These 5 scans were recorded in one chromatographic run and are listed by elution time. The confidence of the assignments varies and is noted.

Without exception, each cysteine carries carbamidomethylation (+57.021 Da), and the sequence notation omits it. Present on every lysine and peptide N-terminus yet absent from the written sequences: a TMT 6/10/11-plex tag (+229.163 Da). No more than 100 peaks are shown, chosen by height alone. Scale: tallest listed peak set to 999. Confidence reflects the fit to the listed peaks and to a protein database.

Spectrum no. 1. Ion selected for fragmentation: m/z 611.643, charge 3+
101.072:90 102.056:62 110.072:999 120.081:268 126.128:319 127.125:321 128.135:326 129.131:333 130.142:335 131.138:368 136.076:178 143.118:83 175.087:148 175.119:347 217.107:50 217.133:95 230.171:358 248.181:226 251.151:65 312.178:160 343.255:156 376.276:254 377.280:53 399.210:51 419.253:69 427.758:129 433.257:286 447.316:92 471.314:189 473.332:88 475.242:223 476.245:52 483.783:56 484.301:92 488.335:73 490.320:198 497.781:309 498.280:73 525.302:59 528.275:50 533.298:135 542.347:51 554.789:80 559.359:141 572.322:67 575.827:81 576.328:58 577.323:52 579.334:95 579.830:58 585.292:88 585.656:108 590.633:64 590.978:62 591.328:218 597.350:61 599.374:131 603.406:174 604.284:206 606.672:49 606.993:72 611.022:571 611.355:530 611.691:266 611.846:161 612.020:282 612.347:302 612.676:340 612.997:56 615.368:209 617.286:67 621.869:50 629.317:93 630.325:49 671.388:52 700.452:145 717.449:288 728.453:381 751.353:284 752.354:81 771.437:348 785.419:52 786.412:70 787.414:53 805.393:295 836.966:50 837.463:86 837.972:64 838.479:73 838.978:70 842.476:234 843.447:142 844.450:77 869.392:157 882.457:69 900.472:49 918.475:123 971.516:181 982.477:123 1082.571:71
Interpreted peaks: 101.072 imm. Q | 102.056 imm. E | 110.072 imm. H | 120.081 imm. F | 126.128 tag reporter | 127.125 tag reporter | 128.135 tag reporter | 129.131 tag reporter | 130.142 tag reporter | 131.138 tag reporter | 136.076 imm. Y | 175.119 y1 | 230.171 whole tag | 312.178 y2 | 343.255 b1 | 471.314 b2 | 475.242 y3 | 476.245 y3 iso1 | 599.374 b3 | 604.284 y4 | 751.353 y5 | 752.354 y5 iso1 | 843.447 b5 | 844.450 b5 iso1 | 882.457 b6-H2O | 1082.571 b8
Call: LQQEDGIS(-h2o)FEYHR
Est. probability: 65%
Other candidates: LQQED(-h2o)GISFEYHR (10%); LQQE(-h2o)DGISFEYHR (10%)
Too few site-determining ions to place the modification firmly.
Taxon: Rattus norvegicus | Measured neutral mass: 1831.907 Da

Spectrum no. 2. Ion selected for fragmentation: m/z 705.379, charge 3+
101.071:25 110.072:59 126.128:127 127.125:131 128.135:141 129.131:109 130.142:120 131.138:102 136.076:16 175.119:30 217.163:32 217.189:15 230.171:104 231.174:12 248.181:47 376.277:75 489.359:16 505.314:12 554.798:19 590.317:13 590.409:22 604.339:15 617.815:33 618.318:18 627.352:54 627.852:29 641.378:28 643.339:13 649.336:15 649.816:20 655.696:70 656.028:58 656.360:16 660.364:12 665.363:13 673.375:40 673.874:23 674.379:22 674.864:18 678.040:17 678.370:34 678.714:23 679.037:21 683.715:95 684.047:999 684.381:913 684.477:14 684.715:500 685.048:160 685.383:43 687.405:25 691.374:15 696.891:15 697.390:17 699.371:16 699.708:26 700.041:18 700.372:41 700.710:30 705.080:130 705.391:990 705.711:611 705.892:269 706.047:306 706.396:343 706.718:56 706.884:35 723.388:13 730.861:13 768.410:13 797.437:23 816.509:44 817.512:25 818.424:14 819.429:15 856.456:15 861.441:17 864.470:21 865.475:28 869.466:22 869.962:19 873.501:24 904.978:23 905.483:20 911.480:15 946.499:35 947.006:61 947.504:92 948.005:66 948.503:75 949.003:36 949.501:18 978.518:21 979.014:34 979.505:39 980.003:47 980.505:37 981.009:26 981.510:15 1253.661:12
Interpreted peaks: none
Call: unidentified
Measured neutral mass: 2113.115 Da

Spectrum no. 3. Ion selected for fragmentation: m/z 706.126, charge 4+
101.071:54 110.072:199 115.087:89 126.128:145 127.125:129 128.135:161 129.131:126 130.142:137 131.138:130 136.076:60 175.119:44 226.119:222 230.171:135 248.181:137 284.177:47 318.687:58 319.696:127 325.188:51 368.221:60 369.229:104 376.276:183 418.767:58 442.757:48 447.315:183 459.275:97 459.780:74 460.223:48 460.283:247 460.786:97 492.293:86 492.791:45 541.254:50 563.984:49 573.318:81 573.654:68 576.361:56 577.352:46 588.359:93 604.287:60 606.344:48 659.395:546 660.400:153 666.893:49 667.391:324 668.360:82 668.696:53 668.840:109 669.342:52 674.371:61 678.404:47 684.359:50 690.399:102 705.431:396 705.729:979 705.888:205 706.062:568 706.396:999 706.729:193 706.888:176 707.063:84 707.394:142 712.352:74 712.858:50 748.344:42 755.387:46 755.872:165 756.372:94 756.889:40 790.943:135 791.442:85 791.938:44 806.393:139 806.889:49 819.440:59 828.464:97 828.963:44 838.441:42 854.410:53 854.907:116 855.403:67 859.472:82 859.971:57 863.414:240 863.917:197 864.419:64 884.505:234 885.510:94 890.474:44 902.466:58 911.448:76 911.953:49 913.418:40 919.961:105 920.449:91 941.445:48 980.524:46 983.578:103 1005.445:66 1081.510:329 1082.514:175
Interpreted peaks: none
Call: not identified
Measured neutral mass: 2820.475 Da

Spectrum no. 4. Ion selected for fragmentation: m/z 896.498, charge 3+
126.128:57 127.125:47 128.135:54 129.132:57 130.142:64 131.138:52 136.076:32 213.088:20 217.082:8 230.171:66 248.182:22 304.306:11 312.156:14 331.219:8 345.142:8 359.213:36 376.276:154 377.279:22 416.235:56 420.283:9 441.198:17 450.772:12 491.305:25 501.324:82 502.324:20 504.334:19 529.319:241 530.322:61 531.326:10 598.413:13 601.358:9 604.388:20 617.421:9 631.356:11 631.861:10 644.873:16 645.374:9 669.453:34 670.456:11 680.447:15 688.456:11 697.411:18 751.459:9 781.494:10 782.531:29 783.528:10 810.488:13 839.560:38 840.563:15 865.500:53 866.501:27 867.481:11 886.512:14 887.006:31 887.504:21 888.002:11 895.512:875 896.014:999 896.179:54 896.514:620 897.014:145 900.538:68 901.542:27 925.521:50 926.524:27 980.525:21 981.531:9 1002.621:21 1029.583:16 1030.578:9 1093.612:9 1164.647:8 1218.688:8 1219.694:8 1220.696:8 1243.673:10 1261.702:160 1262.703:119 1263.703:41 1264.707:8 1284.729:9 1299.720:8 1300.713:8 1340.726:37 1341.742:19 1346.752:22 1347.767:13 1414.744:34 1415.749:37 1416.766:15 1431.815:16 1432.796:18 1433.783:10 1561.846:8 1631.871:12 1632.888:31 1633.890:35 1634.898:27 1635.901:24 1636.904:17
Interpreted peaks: 126.128 tag reporter | 127.125 tag reporter | 128.135 tag reporter | 129.132 tag reporter | 130.142 tag reporter | 131.138 tag reporter | 136.076 imm. Y | 230.171 whole tag | 312.156 internal PDV | 345.142 internal SEQ | 376.276 y1 | 377.279 y1 iso1 | 441.198 internal PDVE | 450.772 y6 2+ | 504.334 y2 | 598.413 b4 | 617.421 y3 | 669.453 b5 | 670.456 b5 iso1 | 688.456 y4 | 782.531 b6 | 783.528 b6 iso1 | 839.560 b7 | 840.563 b7 iso1 | 900.538 y6 | 901.542 y6 iso1 | 1002.621 b8 | 1029.583 y7 | 1030.578 y7 iso1 | 1218.688 b10 | 1219.694 b10 iso1 | 1220.696 b10 iso2 | 1243.673 y9 | 1340.726 y10 | 1346.752 b11 | 1347.767 b11 iso1
Call: LLAAALGYSEQPDVEPDALQK selected as M+1
Est. probability: 99%
Other candidates: none
Modified residues: only the fixed ones | Chemical formula: C115[13C]8H198N26[15N]2O38 | Calculated mass: 2685.4631 Da | Taxon: Rattus norvegicus | Measured neutral mass: 2686.472 Da (M+1 peak)

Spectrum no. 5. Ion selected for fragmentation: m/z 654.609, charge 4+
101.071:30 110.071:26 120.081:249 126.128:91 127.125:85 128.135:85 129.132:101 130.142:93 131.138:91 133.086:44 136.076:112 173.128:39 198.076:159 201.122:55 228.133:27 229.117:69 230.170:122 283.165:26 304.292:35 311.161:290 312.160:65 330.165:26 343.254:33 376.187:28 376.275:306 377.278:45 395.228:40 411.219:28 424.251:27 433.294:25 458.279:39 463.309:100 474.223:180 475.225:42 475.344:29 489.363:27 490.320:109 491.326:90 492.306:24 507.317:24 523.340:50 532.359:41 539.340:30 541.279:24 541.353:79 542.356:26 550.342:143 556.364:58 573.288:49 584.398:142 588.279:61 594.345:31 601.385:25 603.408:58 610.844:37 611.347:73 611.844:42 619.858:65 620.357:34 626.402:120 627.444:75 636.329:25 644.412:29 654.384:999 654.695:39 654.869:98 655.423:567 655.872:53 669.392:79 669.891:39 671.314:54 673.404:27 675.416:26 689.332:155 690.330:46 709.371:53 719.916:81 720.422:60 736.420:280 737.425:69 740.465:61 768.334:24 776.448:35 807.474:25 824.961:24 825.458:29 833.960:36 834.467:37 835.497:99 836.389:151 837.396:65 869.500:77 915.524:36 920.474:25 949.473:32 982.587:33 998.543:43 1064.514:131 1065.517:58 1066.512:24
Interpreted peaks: 101.071 imm. Q | 110.071 imm. H | 120.081 imm. F | 126.128 tag reporter | 127.125 tag reporter | 128.135 tag reporter | 129.132 tag reporter | 130.142 tag reporter | 131.138 tag reporter | 230.170 whole tag | 330.165 internal DLT | 376.187 internal FLD | 376.275 y1 | 377.278 y1 iso1 | 490.320 y2 | 588.279 b3 | 603.408 y3 | 610.844 y8-H2O 2+ | 611.347 y8-NH3 2+ | 611.844 y8-NH3 2+ iso1 | 619.858 y8 2+ | 620.357 y8 2+ iso1 | 669.392 y9 2+ | 669.891 y9 2+ iso1 | 671.314 b4-H2O | 689.332 b4 | 690.330 b4 iso1 | 719.916 y10 2+ | 720.422 y10 2+ iso1 | 740.465 y4 | 776.448 y11 2+ | 824.961 y12-H2O 2+ | 825.458 y12-NH3 2+ | 833.960 y12 2+ | 834.467 y12 2+ iso1 | 836.389 b5 | 837.396 b5 iso1 | 869.500 y5 | 949.473 b6 | 982.587 y6 | 1064.514 b7 | 1065.517 b7 iso1 | 1066.512 b7 iso2
Call: NEN(deam)TFLDLTVQQIEHLNK
Est. probability: 85%
Other candidates: N(deam)ENTFLDLTVQQIEHLNK (15%)
Too few site-determining ions to place the modification firmly.
Modified residues: deamidation on N3 | Chemical formula: C110[13C]8H189N27[15N]2O37 | Calculated mass: 2614.4008 Da | Taxon: Rattus norvegicus | Measured neutral mass: 2614.407 Da

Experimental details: Organism(s): Rattus norvegicus. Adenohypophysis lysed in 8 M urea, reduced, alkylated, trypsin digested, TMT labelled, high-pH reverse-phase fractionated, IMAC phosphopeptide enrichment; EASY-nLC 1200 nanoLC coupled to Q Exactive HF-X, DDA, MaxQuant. Conditions of this sample: material: adenohypophysis; multiplexed conditions: negative control and GnRH (gonadorelin) treated. Proteins were cut into peptides with trypsin. The data were collected using HCD fragmentation.